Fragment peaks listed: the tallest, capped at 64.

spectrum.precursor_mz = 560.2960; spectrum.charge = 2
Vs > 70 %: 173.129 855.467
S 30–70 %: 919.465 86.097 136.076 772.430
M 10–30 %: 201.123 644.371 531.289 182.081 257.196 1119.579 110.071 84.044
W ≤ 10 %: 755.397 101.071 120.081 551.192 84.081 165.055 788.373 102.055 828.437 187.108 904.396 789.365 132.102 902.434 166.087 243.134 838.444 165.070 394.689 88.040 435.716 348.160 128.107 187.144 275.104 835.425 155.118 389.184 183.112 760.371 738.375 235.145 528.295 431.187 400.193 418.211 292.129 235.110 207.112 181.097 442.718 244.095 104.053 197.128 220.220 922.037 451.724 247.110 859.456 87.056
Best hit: TVM[Oxidation]QLRNEL
Estimated confidence: very strong, 99%
Elemental formula: C46H82N14O16S
Theoretical neutral mass: 1118.5754 Da
Matched intensity: 69%
Bond coverage: 6 of 8
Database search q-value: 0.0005
Precursor neutral mass: 1118.577 Da
Stretches of unproven order: T1-V2, R6-N7
Peaks accounted for: 173.129 = a2, 855.467 = y7-CH4SO, 919.465 = y7, 86.097 = immonium L/I, 772.430 = y6, 201.123 = b2, 644.371 = y5, 531.289 = y4, 1119.579 = precursor, 84.044 = immonium E-H2O, 755.397 = y6-NH3, 101.071 = immonium Q, 102.055 = immonium E, 132.102 = y1, 902.434 = y7-NH3, 243.134 = y2-H2O, 348.160 = b3, 389.184 = M[Oxidation]QL internal, 183.112 = b2-H2O, 528.295 = precursor-CH4SO++, 400.193 = RNE internal, 244.095 = NE internal, 104.053 = immonium M, 451.724 = y7-NH3++, 247.110 = VM[Oxidation] internal, 859.456 = b7, 87.056 = immonium N

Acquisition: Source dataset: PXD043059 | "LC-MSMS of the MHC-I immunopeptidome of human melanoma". This sample is of Homo sapiens origin. The peptides under study were measured in the absence of a protease digestion step. Analysis was carried out on orbitrap.